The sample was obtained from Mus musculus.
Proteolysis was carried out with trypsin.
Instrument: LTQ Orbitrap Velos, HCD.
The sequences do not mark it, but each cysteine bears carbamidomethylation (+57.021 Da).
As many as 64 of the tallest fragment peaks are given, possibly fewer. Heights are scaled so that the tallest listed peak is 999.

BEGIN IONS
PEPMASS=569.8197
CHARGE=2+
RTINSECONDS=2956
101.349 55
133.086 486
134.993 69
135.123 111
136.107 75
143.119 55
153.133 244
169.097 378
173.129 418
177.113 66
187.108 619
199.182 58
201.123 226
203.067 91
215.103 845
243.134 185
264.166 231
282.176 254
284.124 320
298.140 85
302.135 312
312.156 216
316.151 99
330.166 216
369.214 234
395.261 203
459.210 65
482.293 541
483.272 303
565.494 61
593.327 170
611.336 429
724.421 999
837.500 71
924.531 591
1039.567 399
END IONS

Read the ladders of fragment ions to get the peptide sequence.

The 2+ precursor at m/z 569.8197 corresponds to a neutral mass of 1137.625 Da.

y series, read from the C-terminus, beginning at water plus a proton (19.018):
y1 153.133: +134.115 = K(+6.02)
y2 282.176: +129.043 = E
y3 395.261: +113.085 = L/I
y4 482.293: +87.032 = S
y5 611.336: +129.043 = E
y6 724.421: +113.085 = L/I
y7 837.500: +113.079 = L/I
y8 924.531: +87.031 = S
y9 1039.567: +115.036 = D
Going from the last y ion to the whole peptide (MH+): 99.07 = V

b series read N-terminus first; origin at a proton (1.007):
b2 215.103: +214.096 = a gap that fits D + V (order open)
b3 302.135: +87.032 = S

Record: peptide VDSLLESLEK[+6.0201], matched; mass 1137.622 Da, calculated. The masses do not tell L from I, so that choice is not read from the ladders.

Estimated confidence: very high, 99%
Matched peaks:
- 153.13: y1
- 282.18: y2
- 395.26: y3
- 482.29: y4
- 611.34: y5
- 724.42: y6
- 837.50: y7
- 924.53: y8
- 1039.57: y9
- 215.10: b2
- 302.14: b3
- 135.12: y1-H2O
- 136.11: y1-NH3
- 264.17: y2-H2O
- 593.33: y5-H2O
- 284.12: b3-H2O
- 187.11: a2
- 173.13: int. SL-CO
- 201.12: int. SL
- 203.07: int. DS
- 243.13: int. LE
- 298.14: int. DSL-H2O
- 312.16: int. LES-H2O
- 316.15: int. DSL
- 330.17: int. LES
- 459.21: int. ESLE